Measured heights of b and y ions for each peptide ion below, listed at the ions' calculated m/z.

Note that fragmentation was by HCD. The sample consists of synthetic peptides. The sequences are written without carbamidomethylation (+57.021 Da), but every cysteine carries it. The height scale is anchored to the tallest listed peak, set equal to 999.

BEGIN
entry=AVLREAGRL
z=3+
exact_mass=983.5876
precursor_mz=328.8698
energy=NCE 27
171.113,60 <b2>
288.203,30 <y2>
345.224,20 <y3>
351.206,440 <y6++>
407.748,999 <y7++>
416.262,20 <y4>
457.283,280 <y8++>
545.304,50 <y5>
END

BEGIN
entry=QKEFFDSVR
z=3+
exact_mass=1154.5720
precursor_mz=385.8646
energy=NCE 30
175.119,280 <y1>
257.161,80 <b2>
274.187,130 <y2>
361.219,779 <y3>
386.203,50 <b3>
476.246,999 <y4>
514.264,20 <y8++>
533.272,30 <b4>
623.315,180 <y5>
770.383,110 <y6>
882.399,20 <b7>
899.426,80 <y7>
END

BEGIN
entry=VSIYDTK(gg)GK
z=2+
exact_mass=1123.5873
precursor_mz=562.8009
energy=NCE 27
187.108,200 <b2>
204.134,50 <y2>
300.192,40 <b3>
413.209,50 <y6++>
446.272,60 <y3>
469.751,130 <y7++>
513.267,60 <y8++>
547.320,170 <y4>
662.347,460 <y5>
825.410,999 <y6>
921.468,10 <b7>
938.494,350 <y7>
1025.526,310 <y8>
END

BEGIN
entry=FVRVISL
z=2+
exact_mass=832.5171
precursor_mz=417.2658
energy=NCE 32
132.102,649 <y1>
219.134,470 <y2>
247.144,70 <b2>
251.660,40 <b4++>
403.245,490 <b3>
502.314,589 <b4>
587.388,999 <y5>
615.398,549 <b5>
686.456,210 <y6>
702.430,400 <b6>
END

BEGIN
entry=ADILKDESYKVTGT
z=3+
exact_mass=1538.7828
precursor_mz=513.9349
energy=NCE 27
120.066,410 <y1>
177.087,170 <y2>
187.071,829 <b2>
278.135,110 <y3>
300.155,340 <b3>
334.684,40 <y6++>
377.203,50 <y4>
378.200,30 <y7++>
393.206,20 <b7++>
413.239,80 <b4>
436.722,10 <b8++>
505.298,250 <y5>
564.283,569 <y10++>
620.825,989 <y11++>
631.835,50 <b11++>
656.361,70 <b6>
668.361,460 <y6>
677.367,999 <y12++>
682.359,70 <b12++>
710.870,120 <b13++>
734.880,509 <y13++>
755.393,100 <y7>
785.404,90 <b7>
872.436,60 <b8>
884.436,40 <y8>
999.463,150 <y9>
1035.499,40 <b9>
1127.558,50 <y10>
END

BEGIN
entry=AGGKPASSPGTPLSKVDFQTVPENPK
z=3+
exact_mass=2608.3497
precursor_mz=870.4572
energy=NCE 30
147.113,24 <y1>
244.166,253 <y2>
314.182,265 <b4>
358.208,120 <y3>
411.235,48 <b5>
456.233,24 <b11++>
482.272,72 <b6>
504.759,36 <b12++>
569.304,84 <b7>
584.304,999 <y5>
656.336,277 <b8>
683.372,108 <y6>
701.372,60 <y12++>
718.399,84 <b16++>
744.888,60 <y13++>
775.912,120 <b17++>
784.420,156 <y7>
810.410,12 <b10>
849.446,36 <b18++>
849.957,132 <y15++>
911.458,229 <b11>
912.479,169 <y8>
913.476,84 <b19++>
964.000,24 <b20++>
977.518,217 <y18++>
1013.534,120 <b21++>
1021.034,72 <y19++>
1059.547,169 <y9>
1064.550,60 <y20++>
1100.068,60 <y21++>
1121.595,96 <b13>
1126.582,24 <b23++>
1148.595,806 <y22++>
1174.574,217 <y10>
1183.603,48 <b24++>
1208.627,48 <b14>
1273.642,132 <y11>
1336.722,12 <b15>
1401.737,24 <y12>
1488.769,48 <y13>
END

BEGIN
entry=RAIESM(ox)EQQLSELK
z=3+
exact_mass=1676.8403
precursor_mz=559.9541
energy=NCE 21
147.113,261 <y1>
260.197,292 <y2>
341.230,184 <b3>
352.673,200 <b6++>
359.211,46 <y6++>
389.239,154 <y3>
417.195,522 <b7++>
423.240,154 <y7++>
470.272,400 <b4>
476.271,815 <y4>
481.224,522 <b8++>
487.761,108 <y8++>
545.253,922 <b9++>
557.304,307 <b5>
561.279,108 <y9++>
589.356,938 <y5>
601.795,522 <b10++>
604.795,77 <y10++>
645.311,108 <b11++>
704.340,569 <b6>
709.833,123 <b12++>
717.414,999 <y6>
766.375,46 <b13++>
833.382,369 <b7>
845.473,415 <y7>
961.441,123 <b8>
974.515,400 <y8>
1089.499,108 <b9>
END

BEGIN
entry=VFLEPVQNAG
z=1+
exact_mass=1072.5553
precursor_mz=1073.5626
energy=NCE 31
147.076,30 <y2>
247.144,380 <b2>
261.119,30 <y3>
360.228,250 <b3>
389.178,250 <y4>
489.271,200 <b4>
585.299,999 <y6>
586.324,120 <b5>
685.392,80 <b6>
813.451,80 <b7>
998.531,30 <b9>
END